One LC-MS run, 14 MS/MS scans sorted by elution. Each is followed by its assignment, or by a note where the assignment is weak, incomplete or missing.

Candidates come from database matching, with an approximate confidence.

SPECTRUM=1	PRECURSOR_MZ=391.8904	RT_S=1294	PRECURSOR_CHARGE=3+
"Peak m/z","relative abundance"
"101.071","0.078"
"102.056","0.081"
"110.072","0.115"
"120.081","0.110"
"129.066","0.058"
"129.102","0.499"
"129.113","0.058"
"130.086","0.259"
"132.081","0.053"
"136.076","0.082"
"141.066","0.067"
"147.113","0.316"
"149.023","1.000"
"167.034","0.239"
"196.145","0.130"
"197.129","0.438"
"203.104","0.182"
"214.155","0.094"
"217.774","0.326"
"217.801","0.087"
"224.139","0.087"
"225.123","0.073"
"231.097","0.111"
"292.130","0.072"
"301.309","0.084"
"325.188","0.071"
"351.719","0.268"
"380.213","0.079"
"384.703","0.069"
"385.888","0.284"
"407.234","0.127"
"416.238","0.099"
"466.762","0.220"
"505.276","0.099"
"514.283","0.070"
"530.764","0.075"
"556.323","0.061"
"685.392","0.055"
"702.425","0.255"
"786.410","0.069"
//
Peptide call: QLTEGTRLQK
How sure: 0.99
Bonds covered: 5 of 9
Matched peaks:
ion	m/z
a1+	101.071
E immonium	102.056
y1-H2O+	129.102
R immonium	129.113
y1-NH3+	130.086
y1+	147.113
a2+	214.155
b2-H2O+	224.139
b2-NH3+	225.123
b3-H2O+	325.188
y6++	351.719
b7-H2O++	384.703
precursor-H2O+++	385.888
y7-H2O++	407.234
y7++	416.238
y8++	466.762
b9-H2O++	505.276
b9++	514.283
y6-NH3+	685.392
y6+	702.425
b7+	786.410

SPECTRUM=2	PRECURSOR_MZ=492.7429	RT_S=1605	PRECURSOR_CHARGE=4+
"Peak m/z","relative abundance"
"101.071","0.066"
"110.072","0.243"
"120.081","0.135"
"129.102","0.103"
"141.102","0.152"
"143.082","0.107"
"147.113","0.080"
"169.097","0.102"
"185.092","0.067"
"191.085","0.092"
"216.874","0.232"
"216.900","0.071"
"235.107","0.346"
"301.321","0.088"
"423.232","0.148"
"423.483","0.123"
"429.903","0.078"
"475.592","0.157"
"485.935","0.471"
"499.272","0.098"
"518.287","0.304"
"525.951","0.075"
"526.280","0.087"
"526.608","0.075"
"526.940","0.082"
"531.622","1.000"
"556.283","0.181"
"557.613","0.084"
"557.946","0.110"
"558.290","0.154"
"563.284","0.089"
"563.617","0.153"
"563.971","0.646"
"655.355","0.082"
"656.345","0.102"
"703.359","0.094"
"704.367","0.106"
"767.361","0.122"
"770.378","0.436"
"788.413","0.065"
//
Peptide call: DFQSGQHVMVRTSPNHK
How sure: 0.60
Not ruled out: other (prob. 0.40)
Matched peaks:
ion	m/z
Q immonium	101.071
H immonium	110.072
F immonium	120.081
y1-H2O+	129.102
y1+	147.113
a2+	235.107
y9-H2O++	526.280
y14+++	526.608
y14+++ 13C	526.940

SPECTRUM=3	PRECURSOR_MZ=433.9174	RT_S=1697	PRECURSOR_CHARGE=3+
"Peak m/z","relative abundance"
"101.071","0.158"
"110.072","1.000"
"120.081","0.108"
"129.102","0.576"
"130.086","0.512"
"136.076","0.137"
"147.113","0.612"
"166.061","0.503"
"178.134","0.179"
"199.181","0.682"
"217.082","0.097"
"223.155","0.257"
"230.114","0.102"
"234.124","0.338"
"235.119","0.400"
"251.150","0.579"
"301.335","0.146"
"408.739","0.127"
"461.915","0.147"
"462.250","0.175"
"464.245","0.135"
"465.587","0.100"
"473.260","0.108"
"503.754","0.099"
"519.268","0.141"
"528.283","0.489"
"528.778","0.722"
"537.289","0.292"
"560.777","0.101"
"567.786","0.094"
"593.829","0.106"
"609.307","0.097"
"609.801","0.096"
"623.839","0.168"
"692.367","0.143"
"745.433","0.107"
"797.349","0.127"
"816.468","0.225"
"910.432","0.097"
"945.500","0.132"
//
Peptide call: LIQEAAGRSNLK
How sure: 0.99
Bonds covered: 6 of 11
Matched peaks:
ion	m/z
Q immonium	101.071
y1-H2O+	129.102
y1-NH3+	130.086
y1+	147.113
a2+	199.181
y8++	408.739
y9++	473.260
y10-H2O++	528.283
y10-NH3++	528.778
y10++	537.289
y11++	593.829
y7+	745.433
y8+	816.468
y9+	945.500

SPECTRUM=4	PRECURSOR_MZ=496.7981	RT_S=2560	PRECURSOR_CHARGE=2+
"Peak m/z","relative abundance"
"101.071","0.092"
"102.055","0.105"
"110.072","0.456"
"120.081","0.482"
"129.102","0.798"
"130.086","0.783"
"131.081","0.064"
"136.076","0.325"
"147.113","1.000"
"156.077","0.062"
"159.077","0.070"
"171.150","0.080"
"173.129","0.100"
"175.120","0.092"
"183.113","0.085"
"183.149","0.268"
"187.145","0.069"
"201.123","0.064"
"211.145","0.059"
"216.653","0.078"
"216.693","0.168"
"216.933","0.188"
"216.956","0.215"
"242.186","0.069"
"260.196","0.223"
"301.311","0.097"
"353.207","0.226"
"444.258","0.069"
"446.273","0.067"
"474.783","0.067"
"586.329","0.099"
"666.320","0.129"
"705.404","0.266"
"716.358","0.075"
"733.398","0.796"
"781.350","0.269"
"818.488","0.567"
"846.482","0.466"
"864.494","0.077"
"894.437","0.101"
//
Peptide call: TGIRTGFLK
How sure: 0.99
Bonds covered: 5 of 8
Matched peaks:
ion	m/z
F immonium	120.081
y1-H2O+	129.102
y1-NH3+	130.086
a2+	131.081
y1+	147.113
b2+	159.077
y2-H2O+	242.186
y2+	260.196
y8++	446.273
b6+	586.329
a7+	705.404
b7+	733.398
a8+	818.488
b8+	846.482

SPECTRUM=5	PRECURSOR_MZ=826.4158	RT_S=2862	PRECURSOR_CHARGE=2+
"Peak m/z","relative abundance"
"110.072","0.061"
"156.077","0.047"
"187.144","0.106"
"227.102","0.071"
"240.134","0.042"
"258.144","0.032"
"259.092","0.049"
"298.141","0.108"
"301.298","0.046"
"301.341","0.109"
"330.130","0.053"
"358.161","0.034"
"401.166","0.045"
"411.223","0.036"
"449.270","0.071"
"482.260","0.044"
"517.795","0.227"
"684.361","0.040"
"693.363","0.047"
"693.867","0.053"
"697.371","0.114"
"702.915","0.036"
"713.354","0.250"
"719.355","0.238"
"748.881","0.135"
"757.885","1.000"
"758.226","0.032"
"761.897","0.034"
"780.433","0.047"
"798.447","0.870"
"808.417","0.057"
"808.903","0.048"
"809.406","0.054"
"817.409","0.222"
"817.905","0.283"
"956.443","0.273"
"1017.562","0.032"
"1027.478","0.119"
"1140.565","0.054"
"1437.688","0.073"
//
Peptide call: TLPEALAPHETERTS
How sure: 0.90
Bonds covered: 4 of 14
Matched peaks:
ion	m/z
H immonium	110.072
a2+	187.144
int PEA	298.141
int LPEA	411.223
int PEALA	482.260
y13++	719.355
precursor-H2O++	817.409
precursor-NH3++	817.905
y8+	956.443
y9+	1027.478
y10+	1140.565
y13+	1437.688

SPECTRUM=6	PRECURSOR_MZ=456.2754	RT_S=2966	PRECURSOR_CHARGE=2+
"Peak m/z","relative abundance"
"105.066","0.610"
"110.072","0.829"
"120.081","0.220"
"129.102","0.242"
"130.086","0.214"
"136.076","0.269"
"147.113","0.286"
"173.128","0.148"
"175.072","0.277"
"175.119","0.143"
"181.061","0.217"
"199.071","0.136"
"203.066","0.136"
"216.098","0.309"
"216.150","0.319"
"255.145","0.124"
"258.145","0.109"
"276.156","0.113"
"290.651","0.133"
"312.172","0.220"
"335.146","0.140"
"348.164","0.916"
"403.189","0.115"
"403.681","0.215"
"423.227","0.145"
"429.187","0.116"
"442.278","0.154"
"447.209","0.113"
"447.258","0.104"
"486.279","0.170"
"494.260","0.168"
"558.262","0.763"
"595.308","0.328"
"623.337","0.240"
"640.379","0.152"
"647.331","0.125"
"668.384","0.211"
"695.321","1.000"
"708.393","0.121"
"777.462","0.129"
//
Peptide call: [+42.0106]-ALSRGLPR
How sure: 0.90
Bonds covered: 3 of 7
Matched peaks:
ion	m/z
y1+	175.119
y2-NH3+	255.145
y4+	442.278
b6+	640.379
y6-NH3+	668.384
Likely interfering peptide: DSLTAFEK/2 at m/z 455.73, with y1+ 147.113, b2+ 203.066, y2+ 276.156, y3+ 423.227, y4+ 494.260, y5+ 595.308, y6+ 708.393

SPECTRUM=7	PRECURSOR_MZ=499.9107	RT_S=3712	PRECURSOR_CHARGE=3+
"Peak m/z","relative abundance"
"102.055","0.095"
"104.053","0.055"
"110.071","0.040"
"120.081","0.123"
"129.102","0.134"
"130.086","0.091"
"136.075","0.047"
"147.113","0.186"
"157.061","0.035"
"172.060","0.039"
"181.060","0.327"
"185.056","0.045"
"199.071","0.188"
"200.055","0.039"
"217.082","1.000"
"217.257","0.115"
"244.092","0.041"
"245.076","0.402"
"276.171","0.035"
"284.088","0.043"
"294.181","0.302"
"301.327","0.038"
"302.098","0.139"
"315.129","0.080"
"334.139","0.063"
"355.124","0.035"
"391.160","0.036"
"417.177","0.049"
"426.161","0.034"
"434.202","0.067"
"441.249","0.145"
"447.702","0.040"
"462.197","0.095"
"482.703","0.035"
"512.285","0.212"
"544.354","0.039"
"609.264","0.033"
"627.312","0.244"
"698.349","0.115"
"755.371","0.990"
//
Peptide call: EGMDMNYIIQRK
How sure: 0.60
Not ruled out: other (prob. 0.40)
Matched peaks:
ion	m/z
a1+	102.055
M immonium	104.053
y1-H2O+	129.102
y1-NH3+	130.086
Y immonium	136.075
y1+	147.113
y4+	544.354

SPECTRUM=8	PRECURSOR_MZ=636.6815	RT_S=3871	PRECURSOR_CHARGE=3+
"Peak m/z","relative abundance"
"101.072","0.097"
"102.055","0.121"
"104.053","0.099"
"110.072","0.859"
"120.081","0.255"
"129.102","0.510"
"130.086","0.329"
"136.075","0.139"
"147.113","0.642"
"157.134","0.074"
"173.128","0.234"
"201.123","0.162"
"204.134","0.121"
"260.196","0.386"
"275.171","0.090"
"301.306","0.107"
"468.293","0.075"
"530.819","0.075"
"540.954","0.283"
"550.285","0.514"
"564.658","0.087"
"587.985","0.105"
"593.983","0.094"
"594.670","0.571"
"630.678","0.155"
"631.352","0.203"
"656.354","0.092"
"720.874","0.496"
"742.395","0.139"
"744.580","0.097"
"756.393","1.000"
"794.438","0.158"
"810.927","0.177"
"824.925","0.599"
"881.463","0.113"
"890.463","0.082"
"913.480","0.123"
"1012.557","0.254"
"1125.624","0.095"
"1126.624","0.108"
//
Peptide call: SEAVRRLVEAAEEAHLK
How sure: 0.90
Bonds covered: 6 of 16
Matched peaks:
ion	m/z
E immonium	102.055
H immonium	110.072
y1-H2O+	129.102
y1-NH3+	130.086
y1+	147.113
y2+	260.196
y4+	468.293
y15+++	564.658
precursor-H2O+++	630.678
b12++	656.354
b13++	720.874
b14++	756.393
b15++	824.925
b16++	881.463

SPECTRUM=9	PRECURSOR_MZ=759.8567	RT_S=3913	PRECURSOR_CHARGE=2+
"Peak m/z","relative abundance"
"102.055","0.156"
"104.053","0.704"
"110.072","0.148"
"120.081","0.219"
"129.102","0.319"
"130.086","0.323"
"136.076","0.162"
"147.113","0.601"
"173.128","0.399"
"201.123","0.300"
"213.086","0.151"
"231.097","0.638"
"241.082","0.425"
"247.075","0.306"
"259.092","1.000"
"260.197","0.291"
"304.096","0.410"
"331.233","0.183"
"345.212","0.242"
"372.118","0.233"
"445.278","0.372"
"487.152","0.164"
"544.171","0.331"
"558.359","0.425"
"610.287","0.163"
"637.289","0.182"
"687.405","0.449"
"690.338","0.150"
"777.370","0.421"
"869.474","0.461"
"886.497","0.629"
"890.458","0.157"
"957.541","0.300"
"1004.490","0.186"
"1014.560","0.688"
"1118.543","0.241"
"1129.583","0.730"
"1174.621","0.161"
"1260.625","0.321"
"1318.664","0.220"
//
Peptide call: EEMDGAQAELNALK
How sure: 0.99
Bonds covered: 11 of 13
Matched peaks:
ion	m/z
a1+	102.055
M immonium	104.053
y1-H2O+	129.102
y1-NH3+	130.086
y1+	147.113
a2+	231.097
b2-H2O+	241.082
int MD	247.075
b2+	259.092
y2+	260.197
int MDG	304.096
y3+	331.233
b3-H2O+	372.118
y4+	445.278
b4-H2O+	487.152
b5-H2O+	544.171
y5+	558.359
y6+	687.405
y8-NH3+	869.474
y8+	886.497
y9+	957.541
y10+	1014.560
y11+	1129.583
y12+	1260.625

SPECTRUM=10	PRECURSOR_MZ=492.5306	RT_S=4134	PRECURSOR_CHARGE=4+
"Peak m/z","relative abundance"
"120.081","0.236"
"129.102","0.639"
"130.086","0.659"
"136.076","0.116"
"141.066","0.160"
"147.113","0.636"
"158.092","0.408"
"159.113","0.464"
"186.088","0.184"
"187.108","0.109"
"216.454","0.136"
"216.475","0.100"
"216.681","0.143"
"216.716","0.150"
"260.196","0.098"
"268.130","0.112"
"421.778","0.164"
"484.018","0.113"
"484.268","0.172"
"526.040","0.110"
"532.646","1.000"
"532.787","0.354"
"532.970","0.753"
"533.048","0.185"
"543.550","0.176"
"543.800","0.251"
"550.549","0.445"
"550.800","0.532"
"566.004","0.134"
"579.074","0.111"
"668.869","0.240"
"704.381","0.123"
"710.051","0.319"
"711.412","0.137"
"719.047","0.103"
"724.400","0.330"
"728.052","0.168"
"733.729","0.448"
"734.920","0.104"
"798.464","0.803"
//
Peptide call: NASVPNLRGSEERLLALK
How sure: 0.90
Bonds covered: 5 of 17
Matched peaks:
ion	m/z
y1-H2O+	129.102
y1-NH3+	130.086
y1+	147.113
a2+	158.092
b2+	186.088
y2+	260.196
y7++	421.778
y14+++	532.646
y14++	798.464

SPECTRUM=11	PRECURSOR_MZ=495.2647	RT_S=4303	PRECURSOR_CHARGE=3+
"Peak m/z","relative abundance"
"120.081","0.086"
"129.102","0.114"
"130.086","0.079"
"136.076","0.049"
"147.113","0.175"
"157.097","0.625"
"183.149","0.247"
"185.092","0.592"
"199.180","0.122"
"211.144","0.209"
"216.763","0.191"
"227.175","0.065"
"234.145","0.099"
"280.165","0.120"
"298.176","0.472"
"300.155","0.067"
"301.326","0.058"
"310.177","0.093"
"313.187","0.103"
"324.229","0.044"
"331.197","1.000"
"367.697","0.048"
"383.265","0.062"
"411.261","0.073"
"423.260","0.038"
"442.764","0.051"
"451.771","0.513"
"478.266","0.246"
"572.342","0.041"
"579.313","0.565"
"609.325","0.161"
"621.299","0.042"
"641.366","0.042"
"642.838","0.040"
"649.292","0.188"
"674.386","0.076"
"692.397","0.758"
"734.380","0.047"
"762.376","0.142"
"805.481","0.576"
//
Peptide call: AERYELIADIYK
How sure: 0.90
Bonds covered: 6 of 11
Matched peaks:
ion	m/z
y1-H2O+	129.102
y1-NH3+	130.086
Y immonium	136.076
y1+	147.113
y2+	310.177
y3+	423.260
y5+	609.325
a5+	621.299
b5+	649.292
a6+	734.380
b6+	762.376
Likely interfering peptide: SPLLTFPSK/2 at m/z 495.29, with b2+ 185.092, y2+ 234.145, b3+ 298.176, y3+ 331.197, b4+ 411.261, y4+ 478.266, y5+ 579.313, y6+ 692.397, y7+ 805.481

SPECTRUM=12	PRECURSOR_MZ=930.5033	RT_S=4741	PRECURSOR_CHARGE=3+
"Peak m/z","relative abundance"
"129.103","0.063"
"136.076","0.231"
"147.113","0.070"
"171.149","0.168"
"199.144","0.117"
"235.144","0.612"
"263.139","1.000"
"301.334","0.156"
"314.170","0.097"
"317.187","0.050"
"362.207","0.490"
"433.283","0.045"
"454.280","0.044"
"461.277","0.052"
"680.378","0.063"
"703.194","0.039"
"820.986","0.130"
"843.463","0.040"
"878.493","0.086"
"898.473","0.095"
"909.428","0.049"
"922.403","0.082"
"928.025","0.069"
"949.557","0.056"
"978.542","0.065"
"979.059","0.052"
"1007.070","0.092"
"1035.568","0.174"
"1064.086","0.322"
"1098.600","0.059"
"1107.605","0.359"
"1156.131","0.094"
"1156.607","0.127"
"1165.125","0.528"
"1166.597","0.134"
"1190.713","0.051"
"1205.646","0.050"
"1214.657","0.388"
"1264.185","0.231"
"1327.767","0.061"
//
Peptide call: YVVVDSGGGTVDLTVHQIRLPEGHLK
How sure: 0.99
Bonds covered: 17 of 25
Matched peaks:
ion	m/z
y1-H2O+	129.103
Y immonium	136.076
y1+	147.113
int VV-CO	171.149
int VV	199.144
a2+	235.144
b2+	263.139
int VVD	314.170
b3+	362.207
a4+	433.283
y4+	454.280
b4+	461.277
y6+	680.378
y14++	820.986
y15++	878.493
y16++	928.025
y8+	949.557
y17++	978.542
y18++	1007.070
y19++	1035.568
y20++	1064.086
y21-H2O++	1098.600
y21++	1107.605
y22-H2O++	1156.131
y22-NH3++	1156.607
y22++	1165.125
y10+	1190.713
y23-H2O++	1205.646
y23++	1214.657
y24++	1264.185
y11+	1327.767

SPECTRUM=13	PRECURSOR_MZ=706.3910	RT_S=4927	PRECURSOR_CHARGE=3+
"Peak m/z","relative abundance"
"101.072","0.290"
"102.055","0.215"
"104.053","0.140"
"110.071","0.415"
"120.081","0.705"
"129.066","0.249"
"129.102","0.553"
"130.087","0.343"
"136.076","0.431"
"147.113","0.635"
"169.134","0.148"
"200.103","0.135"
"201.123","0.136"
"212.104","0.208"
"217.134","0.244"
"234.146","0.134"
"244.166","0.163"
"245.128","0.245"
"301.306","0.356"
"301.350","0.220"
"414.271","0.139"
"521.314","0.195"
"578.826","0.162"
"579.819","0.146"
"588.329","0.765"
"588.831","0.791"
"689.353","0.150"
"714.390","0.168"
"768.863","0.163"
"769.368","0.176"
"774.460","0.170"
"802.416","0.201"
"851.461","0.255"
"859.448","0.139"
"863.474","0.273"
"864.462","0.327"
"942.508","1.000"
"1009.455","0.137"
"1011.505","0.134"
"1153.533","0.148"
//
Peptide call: MIRALELDPNLYRIGQSK
How sure: 0.90
Bonds covered: 7 of 17
Matched peaks:
ion	m/z
Q immonium	101.072
E immonium	102.055
M immonium	104.053
y1-H2O+	129.102
y1-NH3+	130.087
Y immonium	136.076
y1+	147.113
b3++	201.123
int PN	212.104
a2+	217.134
y2+	234.146
b2+	245.128
y10-NH3++	579.819
y10++	588.329
y10++ 13C	588.831
b6+	714.390
y7+	851.461
b8+	942.508

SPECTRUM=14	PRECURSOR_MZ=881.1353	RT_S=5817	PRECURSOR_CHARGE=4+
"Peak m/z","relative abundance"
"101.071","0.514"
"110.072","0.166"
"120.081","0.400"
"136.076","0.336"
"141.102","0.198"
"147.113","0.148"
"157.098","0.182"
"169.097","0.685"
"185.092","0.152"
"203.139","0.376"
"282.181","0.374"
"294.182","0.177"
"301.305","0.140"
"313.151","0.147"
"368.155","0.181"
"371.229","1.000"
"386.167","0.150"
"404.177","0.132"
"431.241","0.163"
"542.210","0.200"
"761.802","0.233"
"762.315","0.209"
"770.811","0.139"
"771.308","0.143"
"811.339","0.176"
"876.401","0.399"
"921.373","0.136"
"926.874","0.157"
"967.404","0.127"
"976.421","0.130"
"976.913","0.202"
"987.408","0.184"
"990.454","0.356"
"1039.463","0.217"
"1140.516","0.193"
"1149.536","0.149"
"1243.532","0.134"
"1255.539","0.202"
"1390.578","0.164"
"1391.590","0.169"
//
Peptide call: SPQPPVEEEDEHFDDTVVCLDTYNCDLHFK
How sure: 0.90
Bonds covered: 11 of 29
Matched peaks:
ion	m/z
Q immonium	101.071
H immonium	110.072
F immonium	120.081
Y immonium	136.076
y1+	147.113
a2+	157.098
b2+	185.092
y2+	294.182
b3+	313.151
y3+	431.241
y7+	876.401
b16++	926.874
b17-H2O++	967.404
b17++	976.421
y8+	1039.463
y9+	1140.516
y10+	1255.539

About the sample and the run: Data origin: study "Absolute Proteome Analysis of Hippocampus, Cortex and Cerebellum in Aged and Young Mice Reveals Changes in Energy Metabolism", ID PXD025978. The biological material was derived from Mus musculus. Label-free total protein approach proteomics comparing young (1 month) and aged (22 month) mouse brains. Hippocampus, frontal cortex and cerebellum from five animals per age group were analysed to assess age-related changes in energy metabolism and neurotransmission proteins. Sample conditions: strain: C57BL/10J; extract: SDS lysate, MED FASP LysC and trypsin digest. For digestion, trypsin was used. Measured on Q Exactive HF (HCD).